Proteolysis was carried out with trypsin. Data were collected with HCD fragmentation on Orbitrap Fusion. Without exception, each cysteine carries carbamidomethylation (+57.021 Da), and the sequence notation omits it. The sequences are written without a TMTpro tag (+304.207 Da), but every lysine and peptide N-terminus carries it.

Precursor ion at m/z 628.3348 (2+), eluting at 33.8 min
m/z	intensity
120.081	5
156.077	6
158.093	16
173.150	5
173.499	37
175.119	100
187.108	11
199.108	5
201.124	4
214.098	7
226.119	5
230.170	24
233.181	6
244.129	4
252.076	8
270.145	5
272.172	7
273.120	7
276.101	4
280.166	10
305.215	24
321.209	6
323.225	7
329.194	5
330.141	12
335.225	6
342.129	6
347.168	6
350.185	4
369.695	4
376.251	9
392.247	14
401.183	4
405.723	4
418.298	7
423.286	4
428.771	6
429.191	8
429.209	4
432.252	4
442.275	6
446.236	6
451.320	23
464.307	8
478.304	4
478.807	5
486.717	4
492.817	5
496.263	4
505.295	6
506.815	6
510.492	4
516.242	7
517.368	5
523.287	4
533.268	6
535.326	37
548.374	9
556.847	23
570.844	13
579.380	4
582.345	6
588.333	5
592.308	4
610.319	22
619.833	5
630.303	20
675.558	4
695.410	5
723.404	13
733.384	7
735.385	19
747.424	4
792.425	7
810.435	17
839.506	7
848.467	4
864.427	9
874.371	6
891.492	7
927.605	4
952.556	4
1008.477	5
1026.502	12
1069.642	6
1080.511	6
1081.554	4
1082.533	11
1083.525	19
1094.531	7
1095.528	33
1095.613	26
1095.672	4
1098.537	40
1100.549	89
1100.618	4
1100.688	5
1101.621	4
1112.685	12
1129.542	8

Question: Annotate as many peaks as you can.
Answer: 158.09 y1-NH3; 175.12 y1; 226.12 internal SVG-H2O; 244.13 internal SVG; 273.12 y2-NH3; 305.22 whole tag; 330.14 y3-NH3; 347.17 y3; 392.25 b1; 429.21 y4-NH3; 446.24 y4; 516.24 y5-NH3; 523.29 b2; 533.27 y5; 592.31 b3-H2O; 610.32 b3; 695.41 a4; 723.40 b4; 733.38 y7; 792.43 b5-H2O; 810.44 b5; 864.43 y8; 891.49 b6-H2O; 1081.55 b8

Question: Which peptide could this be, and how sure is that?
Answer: SMSISVGDR
Reliability: 99%
Could also be: none close

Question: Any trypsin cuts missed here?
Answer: Zero.

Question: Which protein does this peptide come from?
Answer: RCG56561 (rCG_56561, A6IA53), residues 30 to 38; the same sequence is also encoded elsewhere (other genes: 1).

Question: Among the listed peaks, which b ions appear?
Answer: b1, b2, b3, b4, b5 and b8.